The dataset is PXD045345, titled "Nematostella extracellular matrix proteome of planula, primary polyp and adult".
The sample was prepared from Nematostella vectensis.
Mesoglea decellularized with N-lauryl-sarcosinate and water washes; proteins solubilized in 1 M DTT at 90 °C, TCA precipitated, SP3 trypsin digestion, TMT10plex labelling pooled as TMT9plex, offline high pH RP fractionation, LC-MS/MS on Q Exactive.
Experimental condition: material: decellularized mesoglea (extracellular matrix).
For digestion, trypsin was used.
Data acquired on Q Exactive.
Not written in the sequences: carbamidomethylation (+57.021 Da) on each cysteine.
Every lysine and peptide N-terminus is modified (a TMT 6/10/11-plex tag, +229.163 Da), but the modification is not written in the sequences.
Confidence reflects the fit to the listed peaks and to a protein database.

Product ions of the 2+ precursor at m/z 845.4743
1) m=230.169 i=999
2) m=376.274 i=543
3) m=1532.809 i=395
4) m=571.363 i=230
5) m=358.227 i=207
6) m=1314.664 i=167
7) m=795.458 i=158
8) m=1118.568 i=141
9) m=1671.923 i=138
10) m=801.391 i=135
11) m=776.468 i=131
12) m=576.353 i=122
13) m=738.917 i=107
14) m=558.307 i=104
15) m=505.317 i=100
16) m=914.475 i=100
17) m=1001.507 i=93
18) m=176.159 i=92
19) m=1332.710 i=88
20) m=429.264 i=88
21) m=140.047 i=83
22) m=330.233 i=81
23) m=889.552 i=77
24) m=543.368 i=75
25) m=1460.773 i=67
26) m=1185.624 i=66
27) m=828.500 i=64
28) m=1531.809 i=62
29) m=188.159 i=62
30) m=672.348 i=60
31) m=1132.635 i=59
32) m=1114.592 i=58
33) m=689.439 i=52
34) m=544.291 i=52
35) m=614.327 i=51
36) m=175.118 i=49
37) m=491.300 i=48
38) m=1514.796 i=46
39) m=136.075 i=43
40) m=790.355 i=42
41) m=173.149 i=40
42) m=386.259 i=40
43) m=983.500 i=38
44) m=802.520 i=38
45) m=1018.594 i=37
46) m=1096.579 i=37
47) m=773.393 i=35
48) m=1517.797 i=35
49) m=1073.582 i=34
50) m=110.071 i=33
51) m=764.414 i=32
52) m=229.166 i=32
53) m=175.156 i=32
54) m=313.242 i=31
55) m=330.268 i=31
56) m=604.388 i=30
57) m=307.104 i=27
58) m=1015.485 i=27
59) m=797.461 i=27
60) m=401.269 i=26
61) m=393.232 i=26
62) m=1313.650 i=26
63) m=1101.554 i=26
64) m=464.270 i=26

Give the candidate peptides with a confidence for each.
QAENELSLAEK 99%

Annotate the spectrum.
{"230.169": "tag ion", "376.274": "y1", "358.227": "b1", "1314.664": "b10", "801.391": "b5", "776.468": "y5", "576.353": "y3", "558.307": "b3", "505.317": "y2", "914.475": "b6", "1001.507": "b7", "1332.710": "y10", "429.264": "b2", "330.233": "a1", "889.552": "y6", "1185.624": "b9", "672.348": "b4", "1132.635": "y8", "1114.592": "b8", "689.439": "y4", "983.500": "b7-18", "1018.594": "y7", "1096.579": "b8-18", "773.393": "a5", "401.269": "a2"}

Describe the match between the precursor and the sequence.
We calculate m/z 845.4748, so the error is -0.6 ppm.

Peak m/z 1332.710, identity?
The m/z 1332.710 peak is y10, meaning the last 10 residues (AENELSLAEK), charge 1+.

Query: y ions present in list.
y1, y2, y3, y4, y5, y6, y7, y8 and y10.